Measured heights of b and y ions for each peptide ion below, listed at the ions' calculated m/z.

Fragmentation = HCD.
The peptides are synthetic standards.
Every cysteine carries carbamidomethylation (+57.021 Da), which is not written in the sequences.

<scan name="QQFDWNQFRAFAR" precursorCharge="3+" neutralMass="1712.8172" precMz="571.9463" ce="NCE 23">
<m_z>793.387 729.357 655.823 598.310 505.270 448.248 384.219 310.685 257.124</m_z>
<RelativeIntensity>43 999 759 709 607 173 127 46 93</RelativeIntensity>
<annotation>"y12++" "y11++" "y10++" "y9++" "y8++" "y7++" "y6++" "y5++" "b2"</annotation>
</scan>

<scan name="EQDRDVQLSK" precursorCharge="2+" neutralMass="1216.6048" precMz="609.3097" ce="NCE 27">
<m_z>1071.506 984.474 960.511 871.390 845.484 743.332 689.383 644.263 574.356 544.788 536.257 492.741 480.759 475.287 436.199 423.246 373.135 347.229 258.108 234.145 147.113</m_z>
<RelativeIntensity>638 954 40 738 74 238 37 365 309 365 151 139 37 122 352 163 46 374 41 999 409</RelativeIntensity>
<annotation>"b9" "b8" "y8" "b7" "y7" "b6" "y6" "b5" "y5" "y9++" "b9++" "b8++" "y8++" "y4" "b7++" "y7++" "b3" "y3" "b2" "y2" "y1"</annotation>
</scan>

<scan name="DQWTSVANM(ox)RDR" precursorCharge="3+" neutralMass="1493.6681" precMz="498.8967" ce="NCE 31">
<m_z>877.431 626.299 593.282 533.259 482.735 439.219 430.172 389.685 354.166 290.146 244.093 175.119</m_z>
<RelativeIntensity>12 999 8 691 272 61 25 58 12 11 372 125</RelativeIntensity>
<annotation>"y7" "y10++" "y4" "y9++" "y8++" "y7++" "b3" "y6++" "y5++" "y2" "b2" "y1"</annotation>
</scan>

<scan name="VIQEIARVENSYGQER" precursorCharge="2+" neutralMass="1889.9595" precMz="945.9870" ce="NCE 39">
<m_z>1716.855 1081.491 1038.594 982.422 853.380 839.911 810.483 739.337 711.360 652.305 489.242 470.261 341.218 304.162 213.160 175.119</m_z>
<RelativeIntensity>82 340 169 265 249 84 115 142 177 105 65 346 290 98 254 999</RelativeIntensity>
<annotation>"b15" "y9" "b9" "y8" "y7" "y14++" "b7" "y6" "y12++" "y5" "y4" "b4" "b3" "y2" "b2" "y1"</annotation>
</scan>

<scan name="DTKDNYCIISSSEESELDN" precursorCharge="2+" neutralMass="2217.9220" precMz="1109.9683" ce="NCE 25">
<m_z>1858.765 1642.690 1297.573 1210.541 1209.512 1123.509 1096.428 1010.425 1009.396 922.364 897.341 835.332 821.849 737.310 706.289 577.246 574.247 490.214 460.204 361.172 248.088 217.082 133.061</m_z>
<RelativeIntensity>72 149 87 365 138 999 341 567 179 90 233 68 60 315 109 244 211 83 108 332 309 188 167</RelativeIntensity>
<annotation>"b16" "b14" "b11" "b10" "y11" "b9" "y10" "b8" "y9" "y8" "b7" "y7" "b14++" "b6" "y6" "y5" "b5" "y4" "b4" "y3" "y2" "b2" "y1"</annotation>
</scan>

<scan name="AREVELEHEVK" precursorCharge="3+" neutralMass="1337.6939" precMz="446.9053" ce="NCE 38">
<m_z>1093.527 964.485 883.452 827.426 754.409 698.383 641.325 596.801 585.299 556.285 547.267 512.283 491.764 482.746 456.257 442.230 414.217 377.708 375.224 357.188 349.695 321.166 293.153 256.645 246.181 228.632 228.146 179.098 147.113</m_z>
<RelativeIntensity>3 19 11 505 37 205 94 12 999 9 119 246 7 335 583 2 6 22 139 500 6 13 29 223 241 5 215 32 407</RelativeIntensity>
<annotation>"b9" "b8" "y7" "b7" "y6" "b6" "y5" "b10++" "b5" "y9++" "b9++" "y4" "y8++" "b8++" "b4" "y7++" "b7++" "y6++" "y3" "b3" "b6++" "y5++" "b5++" "y4++" "y2" "b4++" "b2" "b3++" "y1"</annotation>
</scan>

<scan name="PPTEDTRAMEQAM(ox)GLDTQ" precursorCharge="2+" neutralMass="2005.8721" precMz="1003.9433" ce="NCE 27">
<m_z>1467.657 1327.595 1256.558 1128.499 999.456 955.417 930.909 880.385 822.871 766.329 751.329 737.819 680.292 540.230 533.257 248.124 147.076</m_z>
<RelativeIntensity>148 101 50 120 36 201 349 999 192 37 103 61 45 330 39 43 34</RelativeIntensity>
<annotation>"y13" "b12" "b11" "b10" "b9" "y17++" "b17++" "b16++" "b15++" "b14++" "y7" "b13++" "y6" "b5" "y5" "y2" "y1"</annotation>
</scan>

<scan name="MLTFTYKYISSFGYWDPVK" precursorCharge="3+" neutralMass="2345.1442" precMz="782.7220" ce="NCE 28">
<m_z>1461.705 1298.642 1185.557 1161.601 1108.059 1098.526 1051.517 1048.517 1011.493 1000.993 927.459 876.935 864.425 807.404 795.404 757.359 644.340 506.250 458.261 346.180 343.234 245.132 147.113</m_z>
<RelativeIntensity>119 96 318 118 47 189 585 231 301 168 166 102 999 260 91 39 261 51 199 167 558 422 161</RelativeIntensity>
<annotation>"y12" "y11" "y10" "b9" "y18++" "y9" "y17++" "b8" "y8" "y16++" "y15++" "y14++" "y7" "y6" "y13++" "b6" "y5" "y8++" "y4" "b3" "y3" "b2" "y1"</annotation>
</scan>

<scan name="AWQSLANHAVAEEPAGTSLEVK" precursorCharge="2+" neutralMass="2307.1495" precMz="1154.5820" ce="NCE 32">
<m_z>1933.940 1922.982 1835.950 1820.856 1733.824 1722.866 1651.829 1632.776 1575.755 1537.786 1407.665 1400.727 1329.690 1278.623 1230.621 1159.584 1149.580 1119.063 1078.543 1031.995 1030.542 1026.024 979.474 961.995 918.479 908.437 901.499 867.416 861.936 826.418 816.892 804.446 788.381 771.378 769.396 752.863 733.409 704.336 676.388 657.336 639.815 586.298 575.340 488.308 473.214 386.182 375.224 258.124 246.181 147.113</m_z>
<RelativeIntensity>39 63 36 30 57 196 231 73 151 351 924 473 486 406 669 269 309 35 719 60 268 130 579 210 106 487 999 61 76 64 34 59 35 55 82 25 219 69 114 93 44 73 242 155 197 134 141 212 403 148</RelativeIntensity>
<annotation>"b19" "y19" "y18" "b18" "b17" "y17" "y16" "b16" "b15" "y15" "b13" "y14" "y13" "b12" "y12" "y11" "b11" "y21++" "b10" "b20++" "y10" "y20++" "b9" "y19++" "y18++" "b8" "y9" "b17++" "y17++" "y16++" "b16++" "y8" "b15++" "b7" "y15++" "b14++" "y7" "b13++" "y6" "b6" "b12++" "b5" "y5" "y4" "b4" "b3" "y3" "b2" "y2" "y1"</annotation>
</scan>

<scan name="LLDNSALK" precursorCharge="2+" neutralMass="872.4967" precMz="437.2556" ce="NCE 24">
<m_z>760.420 647.336 380.714 324.172 227.175 147.113</m_z>
<RelativeIntensity>137 999 17 47 241 13</RelativeIntensity>
<annotation>"y7" "y6" "y7++" "y6++" "b2" "y1"</annotation>
</scan>

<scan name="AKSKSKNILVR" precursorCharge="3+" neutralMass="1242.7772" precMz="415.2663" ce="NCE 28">
<m_z>829.525 744.436 742.493 614.398 586.877 522.830 500.355 479.314 429.264 415.266 387.271 372.722 371.750 315.700 274.187 200.139 175.119</m_z>
<RelativeIntensity>119 14 18 107 77 741 142 67 67 999 246 44 18 34 111 99 174</RelativeIntensity>
<annotation>"y7" "b7" "y6" "y5" "y10++" "y9++" "y4" "y8++" "b8++" "b4" "y3" "b7++" "y6++" "b6++" "y2" "b2" "y1"</annotation>
</scan>

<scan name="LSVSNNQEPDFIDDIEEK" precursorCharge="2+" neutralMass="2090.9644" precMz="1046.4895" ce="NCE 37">
<m_z>1349.611 1220.568 1123.515 1008.488 946.431 872.411 861.420 748.336 743.368 633.309 615.310 518.282 501.267 405.198 300.192 276.155 201.123 147.113</m_z>
<RelativeIntensity>114 999 109 358 63 54 280 739 36 632 124 566 35 387 40 468 448 266</RelativeIntensity>
<annotation>"y11" "y10" "y9" "y8" "y16++" "b8" "y7" "y6" "b7" "y5" "b6" "y4" "b5" "y3" "b3" "y2" "b2" "y1"</annotation>
</scan>